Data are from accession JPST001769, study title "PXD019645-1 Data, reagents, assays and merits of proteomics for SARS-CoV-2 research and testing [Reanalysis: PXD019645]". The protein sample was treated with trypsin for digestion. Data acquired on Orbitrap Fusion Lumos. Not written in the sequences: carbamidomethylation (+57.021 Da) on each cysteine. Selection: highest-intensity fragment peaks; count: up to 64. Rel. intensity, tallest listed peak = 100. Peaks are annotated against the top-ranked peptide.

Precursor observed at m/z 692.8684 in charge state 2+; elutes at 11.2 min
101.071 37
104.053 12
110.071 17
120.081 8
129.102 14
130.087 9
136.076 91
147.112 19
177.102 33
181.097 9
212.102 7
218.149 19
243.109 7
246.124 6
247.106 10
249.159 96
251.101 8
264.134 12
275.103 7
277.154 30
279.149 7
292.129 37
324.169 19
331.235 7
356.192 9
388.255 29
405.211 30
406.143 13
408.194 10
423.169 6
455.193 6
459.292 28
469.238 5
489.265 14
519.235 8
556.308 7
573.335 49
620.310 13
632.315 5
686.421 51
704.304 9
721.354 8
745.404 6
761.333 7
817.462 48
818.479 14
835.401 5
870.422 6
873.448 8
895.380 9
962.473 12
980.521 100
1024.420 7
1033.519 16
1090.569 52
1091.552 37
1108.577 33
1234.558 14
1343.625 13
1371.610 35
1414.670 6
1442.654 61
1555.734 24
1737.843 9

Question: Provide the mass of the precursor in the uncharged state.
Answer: That works out to 1383.722 Da: (m/z − 1.00728) × 2.

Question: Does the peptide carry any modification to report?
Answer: No modification to report.

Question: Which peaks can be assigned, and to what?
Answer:
| m/z | ion |
|---|---|
| 147.112 | y1 +K |
| 218.149 | y2 +A |
| 331.235 | y3 +L |
| 388.255 | y4 +G |
| 459.292 | y5 +A |
| 573.335 | y6 +N |
| 686.421 | y7 +L |
| 817.462 | y8 +M |
| 980.521 | y9 +Y |
| 1108.577 | y10 +Q |
| 277.154 | b2 +LY |
| 405.211 | b3 +Q |
| 129.102 | y1-H2O |
| 130.087 | y1-NH3 |
| 556.308 | y6-NH3 |
| 1091.552 | y10-NH3 |
| 249.159 | a2 |
| 243.109 | int NAG |
| 264.134 | int YQ-CO |
| 292.129 | int YQ |
| 356.192 | int LNAG |
| 408.194 | int YML |
| 423.169 | int QYM |
| 455.193 | int YQY |
| 101.071 | Imm-Q |
| 104.053 | Imm-M |
| 136.076 | Imm-Y |

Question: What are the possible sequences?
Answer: LYQYMLNAGLAK
Posterior probability: 0.99
Other contenders: none

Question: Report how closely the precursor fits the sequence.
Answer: The calculated m/z is 692.8683, so the error is +0.1 ppm.

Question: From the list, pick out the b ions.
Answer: b2 and b3.